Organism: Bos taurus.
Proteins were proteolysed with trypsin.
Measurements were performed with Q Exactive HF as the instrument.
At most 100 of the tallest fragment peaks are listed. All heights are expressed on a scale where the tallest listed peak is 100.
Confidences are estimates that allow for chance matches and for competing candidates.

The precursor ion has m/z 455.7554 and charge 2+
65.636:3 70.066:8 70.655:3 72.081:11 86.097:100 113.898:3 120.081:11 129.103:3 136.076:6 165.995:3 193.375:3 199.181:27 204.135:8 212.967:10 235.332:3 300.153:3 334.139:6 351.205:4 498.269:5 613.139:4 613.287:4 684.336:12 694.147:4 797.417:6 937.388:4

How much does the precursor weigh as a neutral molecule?
909.496 Da, the result of (m/z minus 1.00728) times 2.

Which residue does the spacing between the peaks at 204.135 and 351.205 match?
The spacing of 147.070 matches phenylalanine (F), whose residue mass is 147.068.

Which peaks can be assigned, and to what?
86.097 immonium L/I
120.081 immonium F
129.103 y1-H2O
199.181 a2
204.135 y2
300.153 int LAN(deam)
334.139 int AN(deam)F
351.205 y3
498.269 y4
613.287 y5
684.336 y6
797.417 y7

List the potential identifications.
{"ILAN(deam)FFGK": "99%"}

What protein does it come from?
Kynurenine aminotransferase 1 (KYAT1, A0AAA9TKC4), residues 90 to 97; number of other genes with the same peptide: 1.

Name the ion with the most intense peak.
That's immonium L/I at m/z 86.097, in other words the immonium ion of leucine or isoleucine.